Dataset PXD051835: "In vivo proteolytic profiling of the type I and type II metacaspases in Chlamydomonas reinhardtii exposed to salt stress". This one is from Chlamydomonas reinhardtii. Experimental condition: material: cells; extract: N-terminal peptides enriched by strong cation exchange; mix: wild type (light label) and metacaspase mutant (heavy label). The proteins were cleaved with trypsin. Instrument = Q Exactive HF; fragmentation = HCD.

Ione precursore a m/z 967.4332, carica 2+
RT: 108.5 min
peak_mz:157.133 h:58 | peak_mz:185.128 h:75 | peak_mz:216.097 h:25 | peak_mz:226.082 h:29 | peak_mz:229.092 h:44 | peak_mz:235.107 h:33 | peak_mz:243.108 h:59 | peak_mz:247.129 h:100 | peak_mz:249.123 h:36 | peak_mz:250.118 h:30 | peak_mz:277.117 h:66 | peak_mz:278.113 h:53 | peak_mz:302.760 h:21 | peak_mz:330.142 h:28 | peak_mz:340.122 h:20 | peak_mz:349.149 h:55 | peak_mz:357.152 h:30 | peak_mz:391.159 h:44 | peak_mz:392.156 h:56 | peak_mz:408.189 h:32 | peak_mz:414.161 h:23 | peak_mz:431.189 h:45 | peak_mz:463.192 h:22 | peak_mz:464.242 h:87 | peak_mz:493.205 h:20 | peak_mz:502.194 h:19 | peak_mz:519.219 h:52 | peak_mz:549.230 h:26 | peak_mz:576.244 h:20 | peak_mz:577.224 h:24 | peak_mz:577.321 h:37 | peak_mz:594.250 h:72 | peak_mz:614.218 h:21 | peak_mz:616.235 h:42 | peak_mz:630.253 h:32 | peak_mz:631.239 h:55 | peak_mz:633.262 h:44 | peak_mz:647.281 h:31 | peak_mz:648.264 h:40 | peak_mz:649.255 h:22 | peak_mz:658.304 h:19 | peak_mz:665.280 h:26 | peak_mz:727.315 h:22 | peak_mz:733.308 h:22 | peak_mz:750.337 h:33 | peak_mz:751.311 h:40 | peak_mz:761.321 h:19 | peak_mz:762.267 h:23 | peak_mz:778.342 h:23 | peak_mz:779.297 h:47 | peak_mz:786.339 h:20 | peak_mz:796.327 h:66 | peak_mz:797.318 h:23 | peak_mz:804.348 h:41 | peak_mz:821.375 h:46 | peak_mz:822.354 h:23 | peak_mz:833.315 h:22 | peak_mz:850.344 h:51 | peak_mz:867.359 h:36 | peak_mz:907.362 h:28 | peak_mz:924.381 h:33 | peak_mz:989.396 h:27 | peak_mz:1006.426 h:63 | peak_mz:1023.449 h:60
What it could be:
  FENQNYAGVTTNNYALD (confidence 99%)
Elemental formula: C84H120N22O31
Monoisotopic mass: 1932.8490 Da
Species: Chlamydomonas reinhardtii
Measured neutral mass: 1932.852 Da
Marked peaks: 247.129 = y2 | 277.117 = b2 | 391.159 = b3 | 519.219 = b4 | 633.262 = b5 | 796.327 = b6 | 867.359 = b7 | 924.381 = b8 | 1023.449 = b9 | 502.194 = b4-NH3 | 616.235 = b5-NH3 | 779.297 = b6-NH3 | 907.362 = b8-NH3 | 1006.426 = b9-NH3 | 249.123 = a2 | 330.142 = internal-TNN | 349.149 = internal-NYA | 357.152 = internal-NQN | 392.156 = internal-NNY | 431.189 = internal-TTNN | 463.192 = internal-NNYA | 493.205 = internal-TNNY